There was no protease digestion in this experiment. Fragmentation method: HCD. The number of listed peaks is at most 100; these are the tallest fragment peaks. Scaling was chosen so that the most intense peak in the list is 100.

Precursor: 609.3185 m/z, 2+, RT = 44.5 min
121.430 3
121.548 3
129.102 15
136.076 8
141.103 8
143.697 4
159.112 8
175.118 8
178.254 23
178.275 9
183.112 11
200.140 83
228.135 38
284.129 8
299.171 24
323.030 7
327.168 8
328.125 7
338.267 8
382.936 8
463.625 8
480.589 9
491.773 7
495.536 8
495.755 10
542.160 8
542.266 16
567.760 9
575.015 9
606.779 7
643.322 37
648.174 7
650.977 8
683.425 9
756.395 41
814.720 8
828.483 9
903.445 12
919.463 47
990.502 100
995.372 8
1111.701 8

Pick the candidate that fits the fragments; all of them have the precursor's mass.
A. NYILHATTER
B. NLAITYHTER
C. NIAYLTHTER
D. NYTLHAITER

C, peptide NIAYLTHTER. Matched fragment ions of the b and y series: 1 for A, 7 for B, 9 for C and 1 for D.

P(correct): 99%
What each peak is: 136.076 (imm Y); 175.118 (y1); 200.140 (a2); 228.135 (b2); 299.171 (b3); 495.755 (y8^2); 542.266 (y4); 643.322 (y5); 756.395 (y6); 919.463 (y7); 990.502 (y8)